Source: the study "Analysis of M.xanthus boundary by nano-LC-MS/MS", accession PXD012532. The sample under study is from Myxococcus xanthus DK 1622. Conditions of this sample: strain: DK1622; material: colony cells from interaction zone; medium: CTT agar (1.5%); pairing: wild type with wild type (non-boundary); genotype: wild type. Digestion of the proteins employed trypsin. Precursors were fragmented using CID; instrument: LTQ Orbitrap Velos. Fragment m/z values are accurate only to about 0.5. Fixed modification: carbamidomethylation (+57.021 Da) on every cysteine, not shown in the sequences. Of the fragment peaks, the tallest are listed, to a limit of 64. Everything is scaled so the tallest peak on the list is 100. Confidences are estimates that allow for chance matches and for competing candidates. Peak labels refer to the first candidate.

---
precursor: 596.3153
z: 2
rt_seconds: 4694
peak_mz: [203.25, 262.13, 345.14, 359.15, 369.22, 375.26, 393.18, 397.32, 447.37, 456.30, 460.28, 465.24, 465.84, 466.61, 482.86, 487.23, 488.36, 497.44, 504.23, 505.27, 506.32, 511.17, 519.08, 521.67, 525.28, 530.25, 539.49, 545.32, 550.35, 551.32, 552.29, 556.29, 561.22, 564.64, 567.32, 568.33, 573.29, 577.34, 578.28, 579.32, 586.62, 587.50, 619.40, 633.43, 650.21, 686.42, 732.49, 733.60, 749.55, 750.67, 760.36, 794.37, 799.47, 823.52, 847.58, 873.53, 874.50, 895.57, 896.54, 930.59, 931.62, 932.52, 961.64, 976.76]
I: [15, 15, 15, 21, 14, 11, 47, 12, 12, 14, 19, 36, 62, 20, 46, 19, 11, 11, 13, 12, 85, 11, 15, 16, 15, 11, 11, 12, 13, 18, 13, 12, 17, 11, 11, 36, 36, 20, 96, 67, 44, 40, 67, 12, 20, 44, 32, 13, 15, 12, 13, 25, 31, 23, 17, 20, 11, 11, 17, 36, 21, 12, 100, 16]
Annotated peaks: y(2) at 262.13, y(3) at 393.18, y(4) at 506.32, y(5) at 619.40, y(6) at 732.49, y(7) at 847.58, y(8) at 961.64, b(3) at 345.14, b(4) at 460.28, b(5) at 573.29, b(6) at 686.42, b(7) at 799.47, b(8) at 930.59, y(3)-H2O at 375.26, b(5)-NH3 at 556.29, a(2) at 203.25, a(5) at 545.32, y(6) isotope at 733.60, b(8) isotope at 931.62
Proposed peptide: MVNDLLLMSR - confident, 99%
Modifications: none; Molecular formula: C50H90N14O15S2; Monoisotopic mass: 1190.6152 Da; Intensity explained: 39%; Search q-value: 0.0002; Taxon: Myxococcus xanthus; Neutral mass: 1190.616 Da; Residues whose order the peaks leave open: M1-V2, S9-R10